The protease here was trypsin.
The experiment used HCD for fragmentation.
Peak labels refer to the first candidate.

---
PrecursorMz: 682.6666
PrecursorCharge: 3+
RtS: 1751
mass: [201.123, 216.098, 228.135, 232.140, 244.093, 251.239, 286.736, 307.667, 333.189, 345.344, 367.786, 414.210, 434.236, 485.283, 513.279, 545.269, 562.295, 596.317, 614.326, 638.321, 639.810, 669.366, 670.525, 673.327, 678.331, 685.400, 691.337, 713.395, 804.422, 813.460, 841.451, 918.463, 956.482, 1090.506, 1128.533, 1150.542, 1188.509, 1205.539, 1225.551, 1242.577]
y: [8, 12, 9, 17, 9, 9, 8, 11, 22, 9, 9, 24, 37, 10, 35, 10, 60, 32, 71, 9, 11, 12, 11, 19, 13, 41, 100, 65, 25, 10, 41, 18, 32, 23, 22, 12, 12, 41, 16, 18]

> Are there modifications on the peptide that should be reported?
The answer is no.

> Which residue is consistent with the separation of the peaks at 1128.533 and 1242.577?
Gap 114.044: asparagine (N), residue mass 114.043.

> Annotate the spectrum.
232.14 y2+
333.19 y3+
434.24 y4+
562.30 y5+
691.34 y6+
804.42 y7+
918.46 y8+
1090.51 y10+
1205.54 y11+
414.21 b3+
513.28 b4+
614.33 b5+
307.67 b5++
713.40 b6+
841.45 b7+
956.48 b8+
1128.53 b10+
1242.58 b11+
678.33 b12++
545.27 y5-NH3+
673.33 y6-H2O+
1188.51 y11-NH3+
596.32 b5-H2O+
1225.55 b11-NH3+
485.28 a4+
685.40 a6+
813.46 a7+
201.12 int(VT)
216.10 int(QD-CO)
228.14 int(VQ)
244.09 int(QD)

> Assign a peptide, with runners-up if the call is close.
RQEVTVQDGDNLEQTTGR
Reliability: near certain

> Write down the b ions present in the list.
b3, b4, b5, b6, b7, b8, b10, b11 and b12.